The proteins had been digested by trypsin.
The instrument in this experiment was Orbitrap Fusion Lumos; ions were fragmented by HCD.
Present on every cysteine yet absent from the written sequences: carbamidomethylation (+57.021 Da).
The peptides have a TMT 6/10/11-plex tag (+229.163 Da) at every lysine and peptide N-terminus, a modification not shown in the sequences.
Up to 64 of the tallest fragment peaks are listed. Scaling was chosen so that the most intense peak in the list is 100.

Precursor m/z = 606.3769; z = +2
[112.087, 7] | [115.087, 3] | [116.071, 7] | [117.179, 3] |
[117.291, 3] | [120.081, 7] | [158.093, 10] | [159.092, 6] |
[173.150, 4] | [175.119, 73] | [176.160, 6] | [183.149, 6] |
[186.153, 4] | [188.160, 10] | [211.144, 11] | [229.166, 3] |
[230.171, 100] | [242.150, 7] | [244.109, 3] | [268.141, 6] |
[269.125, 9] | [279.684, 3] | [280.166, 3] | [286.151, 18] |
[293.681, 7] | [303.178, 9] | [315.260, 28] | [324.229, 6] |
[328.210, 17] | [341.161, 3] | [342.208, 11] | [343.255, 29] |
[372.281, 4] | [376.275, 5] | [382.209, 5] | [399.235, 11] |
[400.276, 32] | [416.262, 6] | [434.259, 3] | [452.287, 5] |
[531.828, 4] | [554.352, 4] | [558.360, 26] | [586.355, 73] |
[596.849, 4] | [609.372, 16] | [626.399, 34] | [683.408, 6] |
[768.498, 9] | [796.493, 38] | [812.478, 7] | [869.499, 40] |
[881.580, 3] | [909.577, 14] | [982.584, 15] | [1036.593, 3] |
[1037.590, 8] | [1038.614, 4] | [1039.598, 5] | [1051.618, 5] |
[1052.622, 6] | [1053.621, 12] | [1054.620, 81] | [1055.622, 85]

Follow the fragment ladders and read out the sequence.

The precursor ion at m/z 606.3769 carries charge 2+, so its neutral mass is 1210.739 Da.

y ladder, starting at 19.018 for water plus a proton, read from the C-terminus:
y1 175.119: +156.101 = R
y2 303.178: +128.059 = Q
y3 416.262: +113.084 = L/I
y5 626.399: +210.137 = a gap (could be L/I + P, in either order)
y6 812.478: +186.079 = W
y7 869.499: +57.021 = G
End of the y ladder to MH+: 342.25 = L/I with the terminal +229.16

b series, N-terminal end first, starting from the mass of a proton (1.007):
b1 343.255: +342.248 = L/I with the terminal +229.16
b2 400.276: +57.021 = G
b3 586.355: +186.079 = W
b4 683.408: +97.053 = P
b5 796.493: +113.085 = L/I
b6 909.577: +113.084 = L/I
Whole peptide (MH+, less water) minus the last b ion: 284.16 = a gap (could be Q + R, in either order)

It matches LGWPLLQR, which is 1210.739 Da by calculation. Note that the steps do not separate L from I.

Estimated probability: 99%
Fragment ions: 230.171 = tag ion | 175.119 = y1 | 586.355 = b3 | 869.499 = y7 | 796.493 = b5 | 626.399 = y5 | 400.276 = b2 | 343.255 = b1 | 315.260 = a1 | 558.360 = a3 | 286.151 = y2-NH3 | 609.372 = y5-NH3 | 909.577 = b6 | 399.235 = y3-NH3 | 211.144 = int. PL | 158.093 = y1-NH3 | 768.498 = a5 | 303.178 = y2 | 812.478 = y6 | 112.087 = R-NH3 immonium | 242.150 = int. LQ | 159.092 = W immonium | 324.229 = int. PLL | 183.149 = int. PL-CO | 416.262 = y3 | 683.408 = b4 | 452.287 = int. PLLQ | 372.281 = a2 | 244.109 = int. GW | 881.580 = a6 | 341.161 = int. GWP